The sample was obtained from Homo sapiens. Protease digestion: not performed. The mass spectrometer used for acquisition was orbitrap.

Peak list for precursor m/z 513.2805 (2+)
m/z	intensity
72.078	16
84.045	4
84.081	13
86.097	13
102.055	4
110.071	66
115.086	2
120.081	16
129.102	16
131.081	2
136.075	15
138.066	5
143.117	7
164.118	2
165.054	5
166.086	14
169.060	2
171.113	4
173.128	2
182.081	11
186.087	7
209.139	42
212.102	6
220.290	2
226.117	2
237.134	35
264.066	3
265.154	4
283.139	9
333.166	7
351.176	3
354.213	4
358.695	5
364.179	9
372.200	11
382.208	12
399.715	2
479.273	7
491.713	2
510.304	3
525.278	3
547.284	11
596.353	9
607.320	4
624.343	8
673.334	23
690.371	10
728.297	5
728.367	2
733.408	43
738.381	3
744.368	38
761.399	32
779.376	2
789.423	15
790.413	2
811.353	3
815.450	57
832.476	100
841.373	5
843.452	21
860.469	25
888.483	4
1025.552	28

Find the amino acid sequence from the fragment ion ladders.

The precursor, m/z 513.2805 with charge state 2+, has neutral mass 1024.546 Da.

y series | from C-terminus | start H2O + H+ (19.018):
y1 166.086: +147.068 = F
y2 265.154: +99.068 = V
y(n) 547.284: +282.130 = an unresolved gap
y(n) 789.423: +242.139 = a mass that would fit E + L/I, or K + N
y(n) 888.483: +99.060 = V
From the last y ion up to MH+: 137.07 = H

From a start of one proton (1.007), the b ions read from the N-terminal end:
b2 237.134: +236.127 = a mass that would fit H + V
b3 351.176: +114.042 = N
b4 479.273: +128.097 = K
b6 690.371: +211.098 = a mass that would fit N + P
b7 761.399: +71.028 = A
b8 860.469: +99.070 = V
The whole peptide (MH+ - H2O) lies 147.07 above the last b ion, matching F

That gives HVNK[gap 211.098]AVF; these steps do not settle the rest.

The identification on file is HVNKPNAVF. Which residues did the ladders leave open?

211.098 Da is PN, whose residues add up to 211.096.
Peptide mass: 1024.545 Da (calculated).

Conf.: confident
Annotation: V immonium (72.078), K-NH3 immonium (84.081), H immonium (110.071), F immonium (120.081), AV-CO internal (143.117), y1 (166.086), AV internal (171.113), NA internal (186.087), a2 (209.139), PN internal (212.102), b2 (237.134), y2 (265.154), PNA internal (283.139), b3-H2O (333.166), b3 (351.176), b7-H2O++ (372.200), PNAV internal (382.208), b4 (479.273), y5 (547.284), b6-NH3 (673.334), b6 (690.371), a7 (733.408), b7-NH3 (744.368), b7 (761.399), y7 (789.423), a8 (832.476), b8-NH3 (843.452), b8 (860.469), y8 (888.483), p (1025.552)